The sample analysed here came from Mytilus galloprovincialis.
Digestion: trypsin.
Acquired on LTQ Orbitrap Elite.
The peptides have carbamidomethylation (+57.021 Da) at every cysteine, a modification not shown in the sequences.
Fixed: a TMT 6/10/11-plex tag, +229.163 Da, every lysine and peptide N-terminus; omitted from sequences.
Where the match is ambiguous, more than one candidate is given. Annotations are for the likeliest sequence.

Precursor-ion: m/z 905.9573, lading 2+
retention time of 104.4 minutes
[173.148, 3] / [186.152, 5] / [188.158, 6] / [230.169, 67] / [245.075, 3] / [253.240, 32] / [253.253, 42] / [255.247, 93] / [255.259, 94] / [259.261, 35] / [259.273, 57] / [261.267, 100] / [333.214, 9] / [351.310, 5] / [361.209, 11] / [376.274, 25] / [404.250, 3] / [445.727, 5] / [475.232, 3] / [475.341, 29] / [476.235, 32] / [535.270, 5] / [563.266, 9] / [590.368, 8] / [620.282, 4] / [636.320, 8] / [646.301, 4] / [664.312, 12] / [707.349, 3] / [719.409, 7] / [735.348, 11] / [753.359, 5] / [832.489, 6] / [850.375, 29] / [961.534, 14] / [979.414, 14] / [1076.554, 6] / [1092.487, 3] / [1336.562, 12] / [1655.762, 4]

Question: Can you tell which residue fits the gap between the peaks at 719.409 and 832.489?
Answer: With a residue mass of 113.084, leucine or isoleucine (L/I) matches the gap of 113.080.

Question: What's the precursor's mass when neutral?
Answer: First m/z − 1.00728, then × 2: 1809.900 Da.

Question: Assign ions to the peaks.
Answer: 376.27 (y(1) +K) | 475.34 (y(2) +V) | 590.37 (y(3) +D) | 719.41 (y(4) +E) | 832.49 (y(5) +I) | 961.53 (y(6) +E) | 1076.55 (y(7) +N[Deamidated]) | 361.21 (b(1) +M) | 476.24 (b(2) +D) | 563.27 (b(3) +S) | 664.31 (b(4) +T) | 735.35 (b(5) +A) | 850.38 (b(6) +N[Deamidated]) | 979.41 (b(7) +E) | 1336.56 (b(10) +IED) | 646.30 (b(4)-18) | 333.21 (a(1)) | 535.27 (a(3)) | 636.32 (a(4)) | 230.17 (intact tag)

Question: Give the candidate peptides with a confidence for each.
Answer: MDSTAN[Deamidated]EIEDVK [secure, 99%]

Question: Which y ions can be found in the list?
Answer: y1, y2, y3, y4, y5, y6 and y7.

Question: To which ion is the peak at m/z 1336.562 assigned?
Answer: Ion b(10) is the peak at m/z 1336.562: the first 10 residues (MDSTANEIED), charge 1+.

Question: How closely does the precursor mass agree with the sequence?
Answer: Calculation gives m/z 905.9609, hence an error of -3.9 ppm.

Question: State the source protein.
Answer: Protein disulfide-isomerase (MGAL_10B011470, A0A8B6EJ02), residues 421 to 432; it is shared, with other genes numbering 1.